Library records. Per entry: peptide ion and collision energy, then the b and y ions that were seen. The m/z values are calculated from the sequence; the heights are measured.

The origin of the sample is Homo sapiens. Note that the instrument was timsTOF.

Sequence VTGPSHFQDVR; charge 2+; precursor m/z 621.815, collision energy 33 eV
274.187 63 <y2> / 389.214 100 <y3> / 579.289 68 <b6> / 664.341 44 <y5>
726.357 59 <b7> / 801.400 47 <y6> / 888.432 55 <y7> / 969.442 64 <b9>
985.485 34 <y8> / 1042.506 44 <y9>

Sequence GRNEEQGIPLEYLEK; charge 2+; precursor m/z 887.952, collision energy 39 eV
389.239 36 <y3> / 457.215 94 <b4> / 552.303 100 <y4> / 586.258 55 <b5>
681.345 69 <y5> / 714.317 31 <b6> / 884.422 54 <b8> / 891.482 64 <y7>
1061.588 35 <y9> / 1094.559 36 <b10> / 1223.601 40 <b11> / 1318.689 21 <y11>

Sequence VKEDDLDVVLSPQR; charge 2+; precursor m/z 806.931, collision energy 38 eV
357.213 38 <b3> / 400.230 100 <y3> / 472.240 57 <b4> / 487.262 68 <y4>
587.267 37 <b5> / 600.346 86 <y5> / 699.415 99 <y6> / 700.351 69 <b6>
798.483 65 <y7> / 815.378 27 <b7> / 913.510 41 <y8> / 914.447 36 <b8>
1013.515 30 <b9> / 1026.594 44 <y9> / 1126.599 38 <b10> / 1141.621 45 <y10>
1213.631 26 <b11> / 1256.648 27 <y11> / 1385.691 24 <y12>

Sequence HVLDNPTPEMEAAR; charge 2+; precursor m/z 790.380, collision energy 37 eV
237.135 53 <b2> / 350.219 100 <b3> / 446.236 69 <y4> / 465.246 71 <b4>
577.276 67 <y5> / 579.289 33 <b5> / 777.389 51 <b7> / 803.372 32 <y7>
1001.472 64 <y9> / 1003.484 58 <b9> / 1115.515 30 <y10> / 1230.542 38 <y11>
1343.626 47 <y12> / 1442.694 62 <y13>

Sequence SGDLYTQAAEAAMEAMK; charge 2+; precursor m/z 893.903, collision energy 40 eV
260.088 39 <b3> / 278.153 30 <y2> / 349.190 21 <y3> / 373.172 44 <b4>
478.233 43 <y4> / 536.235 99 <b5> / 609.273 22 <y5> / 637.283 71 <b6>
680.311 24 <y6> / 751.348 29 <y7> / 765.341 29 <b7> / 836.378 39 <b8>
880.390 42 <y8> / 907.416 17 <b9> / 951.427 38 <y9> / 1022.465 100 <y10>
1036.458 8 <b10> / 1107.495 18 <b11> / 1150.523 34 <y11> / 1178.532 35 <b12>
1251.571 35 <y12> / 1309.573 26 <b13> / 1414.634 17 <y13> / 1509.653 26 <b15>